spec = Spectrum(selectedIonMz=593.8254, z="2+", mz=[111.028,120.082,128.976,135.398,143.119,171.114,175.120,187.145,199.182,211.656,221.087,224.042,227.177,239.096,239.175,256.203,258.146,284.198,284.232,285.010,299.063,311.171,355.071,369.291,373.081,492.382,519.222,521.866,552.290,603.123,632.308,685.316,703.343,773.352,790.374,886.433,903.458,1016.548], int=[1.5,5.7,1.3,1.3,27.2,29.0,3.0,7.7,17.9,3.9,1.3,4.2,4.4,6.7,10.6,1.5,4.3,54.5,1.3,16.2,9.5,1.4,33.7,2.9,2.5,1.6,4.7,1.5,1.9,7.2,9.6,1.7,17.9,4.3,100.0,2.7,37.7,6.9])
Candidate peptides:
  GLLISAIRDND, probability 99%
Monoisotopic mass: 1185.6354 Da
Share of listed intensity explained: 71%
Bonds covered: 6 of 10
Protein's organism: Bacillus subtilis
Specificity: one end was not made by the enzyme
Stretches of unproven order: G1-L2, R8-D11
Fragment assignments:
790.374	y_7
284.198	b_3
903.458	y_8
171.114	b_2
143.119	a_2
199.182	LL-CO internal
703.343	y_6
632.308	y_5
1016.548	y_9
519.222	y_4
227.177	LL internal
773.352	y_7-NH3
886.433	y_8-NH3
256.203	a_3

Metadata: The sample material stems from Bacillus subtilis subsp. subtilis str. 168. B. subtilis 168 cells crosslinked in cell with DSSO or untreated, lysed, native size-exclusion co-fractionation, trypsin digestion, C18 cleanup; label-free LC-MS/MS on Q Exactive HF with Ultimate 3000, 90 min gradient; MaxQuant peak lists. Sample details: strain: 168. Proteolysis: trypsin.